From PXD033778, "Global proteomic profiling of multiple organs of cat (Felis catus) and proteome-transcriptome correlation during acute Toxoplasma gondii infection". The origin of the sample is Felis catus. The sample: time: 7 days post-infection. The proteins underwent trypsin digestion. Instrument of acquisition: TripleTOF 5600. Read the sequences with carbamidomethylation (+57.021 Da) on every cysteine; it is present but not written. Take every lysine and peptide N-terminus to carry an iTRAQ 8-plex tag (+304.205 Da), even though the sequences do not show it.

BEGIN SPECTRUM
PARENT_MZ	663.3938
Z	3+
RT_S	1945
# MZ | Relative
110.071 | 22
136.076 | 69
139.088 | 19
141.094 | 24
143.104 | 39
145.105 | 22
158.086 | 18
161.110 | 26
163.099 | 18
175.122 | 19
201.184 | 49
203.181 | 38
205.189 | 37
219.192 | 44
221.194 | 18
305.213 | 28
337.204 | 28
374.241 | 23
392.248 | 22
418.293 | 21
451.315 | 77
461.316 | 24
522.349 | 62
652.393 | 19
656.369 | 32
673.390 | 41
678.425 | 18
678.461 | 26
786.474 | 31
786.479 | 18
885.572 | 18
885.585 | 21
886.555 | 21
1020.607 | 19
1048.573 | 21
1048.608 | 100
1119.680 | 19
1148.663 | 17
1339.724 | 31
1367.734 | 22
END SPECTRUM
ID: RPDIVYVYGVAK
Estimated confidence: high, 99%
Modified residues: only the fixed ones; Formula: C79[13C]14H150N22[15N]2O23; Monoisotopic mass: 1987.1716 Da; Error: -6.0 ppm; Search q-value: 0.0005; From protein: NEK6-subfamily protein kinase (NEK7, A0ABI7W5L2); Position in protein: 309-320; Measured neutral mass: 1987.160 Da
Peak labels: [(136.08, "Imm-Y"), (305.21, "cleaved tag"), (337.20, "b(3)^2"), (451.32, "y(1)"), (461.32, "b(1)"), (522.35, "y(2)"), (656.37, "b(3)-NH3"), (673.39, "b(3)"), (786.48, "b(4)"), (1020.61, "a(6)"), (1048.61, "b(6)")]